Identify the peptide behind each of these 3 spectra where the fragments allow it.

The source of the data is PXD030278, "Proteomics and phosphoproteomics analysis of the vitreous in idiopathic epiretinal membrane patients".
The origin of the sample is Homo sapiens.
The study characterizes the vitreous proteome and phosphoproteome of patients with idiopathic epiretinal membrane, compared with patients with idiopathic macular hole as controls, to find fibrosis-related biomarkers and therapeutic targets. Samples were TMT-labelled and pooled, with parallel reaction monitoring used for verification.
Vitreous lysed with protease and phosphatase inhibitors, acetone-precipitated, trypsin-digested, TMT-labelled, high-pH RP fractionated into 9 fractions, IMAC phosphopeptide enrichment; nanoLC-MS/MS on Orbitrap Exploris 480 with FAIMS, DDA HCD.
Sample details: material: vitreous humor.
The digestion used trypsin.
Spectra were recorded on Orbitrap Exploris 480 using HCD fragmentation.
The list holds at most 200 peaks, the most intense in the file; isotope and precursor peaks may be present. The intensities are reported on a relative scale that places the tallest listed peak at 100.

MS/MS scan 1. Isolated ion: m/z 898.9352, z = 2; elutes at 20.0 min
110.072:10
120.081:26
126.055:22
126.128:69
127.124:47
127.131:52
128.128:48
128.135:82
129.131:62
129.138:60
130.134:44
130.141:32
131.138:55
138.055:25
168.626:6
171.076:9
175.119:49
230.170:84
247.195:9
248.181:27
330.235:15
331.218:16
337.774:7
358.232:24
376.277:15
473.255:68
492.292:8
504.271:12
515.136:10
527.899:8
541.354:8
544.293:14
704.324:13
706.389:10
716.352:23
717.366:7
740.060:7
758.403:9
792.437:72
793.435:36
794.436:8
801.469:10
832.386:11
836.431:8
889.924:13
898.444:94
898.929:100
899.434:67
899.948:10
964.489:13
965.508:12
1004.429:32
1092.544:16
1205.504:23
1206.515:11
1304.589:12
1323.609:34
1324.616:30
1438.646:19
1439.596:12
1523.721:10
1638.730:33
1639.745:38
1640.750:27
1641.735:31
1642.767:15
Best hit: [+229.1629]-QDAC[+57.0215]QGDSGGVFAVR picked at isotope +1
Confidence: high
Backbone bonds with an ion: 9 of 14
Protein match: Complement C1r subcomponent (C1R, P00736)
Labelled peaks:
ion	m/z
imm. F	120.081
reporter ion	126.128
reporter ion	127.124
reporter ion	127.131
reporter ion	128.128
reporter ion	128.135
reporter ion	129.131
reporter ion	129.138
reporter ion	130.134
reporter ion	130.141
reporter ion	131.138
y1	175.119
tag ion	230.170
a1	330.235
b1	358.232
b2	473.255
y4	492.292
b3	544.293
b4	704.324
y8	792.437
y8 13C	793.435
y8 13C2	794.436
b5	832.386
precursor-17^2	889.924
y10	964.489
b7	1004.429
y11	1092.544
b10	1205.504
b10 13C	1206.515
b11	1304.589
y13	1323.609
y13 13C	1324.616
y14	1438.646

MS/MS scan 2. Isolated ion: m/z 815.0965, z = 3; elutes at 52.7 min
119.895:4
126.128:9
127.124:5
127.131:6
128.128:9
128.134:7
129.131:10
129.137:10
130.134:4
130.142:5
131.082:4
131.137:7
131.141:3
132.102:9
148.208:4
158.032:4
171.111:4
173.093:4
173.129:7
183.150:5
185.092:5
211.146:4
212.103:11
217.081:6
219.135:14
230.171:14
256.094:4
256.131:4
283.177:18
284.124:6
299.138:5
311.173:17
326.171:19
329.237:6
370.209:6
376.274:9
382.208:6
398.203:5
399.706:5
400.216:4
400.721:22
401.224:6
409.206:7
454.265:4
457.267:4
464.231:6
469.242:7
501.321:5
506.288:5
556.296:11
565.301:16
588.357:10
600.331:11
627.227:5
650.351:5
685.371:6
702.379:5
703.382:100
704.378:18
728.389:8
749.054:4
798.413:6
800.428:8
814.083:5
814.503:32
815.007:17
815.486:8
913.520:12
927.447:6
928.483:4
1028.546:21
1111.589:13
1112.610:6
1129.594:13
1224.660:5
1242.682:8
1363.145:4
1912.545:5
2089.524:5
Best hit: [+229.1629]-VTASDPLDTLGSEGALSPGGVASL
Confidence: high
Backbone bonds with an ion: 12 of 23
Labelled peaks:
ion	m/z
reporter ion	126.128
reporter ion	127.124
reporter ion	127.131
reporter ion	128.128
reporter ion	128.134
reporter ion	129.131
reporter ion	129.137
reporter ion	130.134
reporter ion	130.142
reporter ion	131.137
reporter ion	131.141
y1	132.102
int(LG)	171.111
int(TA)	173.093
int(SP)	185.092
int(PGG)	212.103
int(DT)	217.081
y2	219.135
tag ion	230.171
int(PGGV)	311.173
int(DPL)	326.171
b1	329.237
int(PGGVA)	382.208
int(PGGVAS)	469.242
b3	501.321
b4	588.357
y7	600.331
b5-18	685.371
b5	703.382
b6	800.428
b7	913.520
b8	1028.546
b9-18	1111.589
b9	1129.594
b10-18	1224.660
b10	1242.682

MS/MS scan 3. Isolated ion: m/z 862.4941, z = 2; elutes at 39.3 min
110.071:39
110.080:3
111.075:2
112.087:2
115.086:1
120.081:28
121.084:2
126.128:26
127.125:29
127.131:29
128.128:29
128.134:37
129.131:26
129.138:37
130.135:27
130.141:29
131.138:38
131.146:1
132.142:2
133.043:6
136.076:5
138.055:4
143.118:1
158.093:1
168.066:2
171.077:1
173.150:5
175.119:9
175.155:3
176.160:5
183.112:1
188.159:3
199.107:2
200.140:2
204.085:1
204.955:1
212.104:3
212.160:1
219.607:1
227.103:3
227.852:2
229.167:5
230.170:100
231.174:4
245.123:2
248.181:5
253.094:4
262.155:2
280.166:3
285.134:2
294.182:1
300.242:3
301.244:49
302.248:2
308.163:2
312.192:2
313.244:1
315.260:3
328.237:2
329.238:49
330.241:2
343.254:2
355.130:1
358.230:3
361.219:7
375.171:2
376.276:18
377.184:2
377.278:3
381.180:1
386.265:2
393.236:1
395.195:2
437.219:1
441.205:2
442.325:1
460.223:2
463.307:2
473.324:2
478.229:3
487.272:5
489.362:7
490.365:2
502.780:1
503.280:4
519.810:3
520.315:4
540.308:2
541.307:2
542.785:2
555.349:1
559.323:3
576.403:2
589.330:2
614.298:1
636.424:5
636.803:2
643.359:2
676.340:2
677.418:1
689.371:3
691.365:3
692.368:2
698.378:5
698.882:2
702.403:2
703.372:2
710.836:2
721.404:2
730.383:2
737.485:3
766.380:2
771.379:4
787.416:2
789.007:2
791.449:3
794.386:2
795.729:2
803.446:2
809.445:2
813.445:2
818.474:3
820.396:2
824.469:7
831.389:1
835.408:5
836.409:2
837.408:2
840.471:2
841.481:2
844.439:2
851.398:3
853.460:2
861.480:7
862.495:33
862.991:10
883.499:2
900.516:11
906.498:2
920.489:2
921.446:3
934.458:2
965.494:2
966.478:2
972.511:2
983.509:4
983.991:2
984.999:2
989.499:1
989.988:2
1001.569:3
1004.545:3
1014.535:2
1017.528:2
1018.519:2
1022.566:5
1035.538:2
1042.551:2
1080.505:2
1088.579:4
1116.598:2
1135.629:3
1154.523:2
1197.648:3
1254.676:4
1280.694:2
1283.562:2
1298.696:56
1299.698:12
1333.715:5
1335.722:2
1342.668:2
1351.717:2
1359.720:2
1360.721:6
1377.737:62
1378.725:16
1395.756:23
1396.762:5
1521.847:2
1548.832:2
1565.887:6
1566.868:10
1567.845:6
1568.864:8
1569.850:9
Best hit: [+229.1629]-VPQ[-17.0265]VSTPTLVEVSR
Confidence: medium
Labelled peaks:
ion	m/z
imm. R-17	112.087
reporter ion	126.128
reporter ion	127.125
reporter ion	127.131
reporter ion	128.128
reporter ion	128.134
reporter ion	129.131
reporter ion	129.138
reporter ion	130.135
reporter ion	130.141
reporter ion	131.138
reporter ion	131.146
reporter ion 13C	132.142
y1-17	158.093
y1	175.119
int(TP)	199.107
tag ion	230.170
tag ion 13C	231.174
y2-17	245.123
y2	262.155
int(PTL-18)	294.182
a1	301.244
a1 13C	302.248
int(PTL)	312.192
b1	329.238
b1 13C	330.241
y3	361.219
y7-18^2	393.236
int(PQ[-17.0265]VS)	395.195
y5	589.330
y13-18^2	689.371
y13^2	698.378
y13^2 13C	698.882
y6	702.403
b6	824.469
precursor^2	862.495
precursor^2 13C	862.991
y8-17	883.499
y8	900.516
y9	1001.569
b8-18	1004.545
b8	1022.566
y10	1088.579
y12-18	1280.694
y12	1298.696
y12 13C	1299.698
y13-18	1377.737
y13	1395.756
y13 13C	1396.762